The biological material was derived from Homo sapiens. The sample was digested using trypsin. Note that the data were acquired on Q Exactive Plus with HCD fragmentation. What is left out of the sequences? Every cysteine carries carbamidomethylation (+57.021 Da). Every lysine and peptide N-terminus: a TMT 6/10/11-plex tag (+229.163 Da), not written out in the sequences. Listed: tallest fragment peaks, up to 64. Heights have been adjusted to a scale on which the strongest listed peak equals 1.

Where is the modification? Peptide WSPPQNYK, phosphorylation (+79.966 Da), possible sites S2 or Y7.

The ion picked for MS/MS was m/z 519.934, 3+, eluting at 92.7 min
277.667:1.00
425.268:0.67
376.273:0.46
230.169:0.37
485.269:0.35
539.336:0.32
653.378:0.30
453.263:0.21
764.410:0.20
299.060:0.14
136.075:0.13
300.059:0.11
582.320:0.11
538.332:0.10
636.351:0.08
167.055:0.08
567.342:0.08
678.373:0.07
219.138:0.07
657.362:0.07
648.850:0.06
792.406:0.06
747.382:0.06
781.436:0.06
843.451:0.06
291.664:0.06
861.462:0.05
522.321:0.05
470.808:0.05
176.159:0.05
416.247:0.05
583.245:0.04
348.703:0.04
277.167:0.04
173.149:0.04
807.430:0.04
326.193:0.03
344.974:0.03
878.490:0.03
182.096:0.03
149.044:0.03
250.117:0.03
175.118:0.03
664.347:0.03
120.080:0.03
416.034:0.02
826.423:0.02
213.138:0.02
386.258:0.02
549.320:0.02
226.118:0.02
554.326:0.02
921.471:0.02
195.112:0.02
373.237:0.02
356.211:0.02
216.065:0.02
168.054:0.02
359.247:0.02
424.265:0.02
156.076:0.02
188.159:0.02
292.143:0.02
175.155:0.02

With the modification at S2, the peptide reads WS(ph)PPQNYK. The ion evidence from y2 at 539.336, y3 at 653.378 and y4 at 781.436 matches a modified S2 and not a modification on Y7.

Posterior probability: 0.99
Assignments:
y1 +K 376.273
y2 +Y 539.336
y3 +N 653.378
y4 +Q 781.436
y5 +P 878.490
b1 +W 416.247
b2 +S(ph) 583.245
y1-NH3 359.247
y3-NH3 636.351
y4-NH3 764.410
y5-NH3 861.462
b2-H3PO4 485.269
b3-H3PO4 582.320
b5-H3PO4 807.430
b6-H3PO4 921.471
imm(Y) 136.075
tag ion 230.169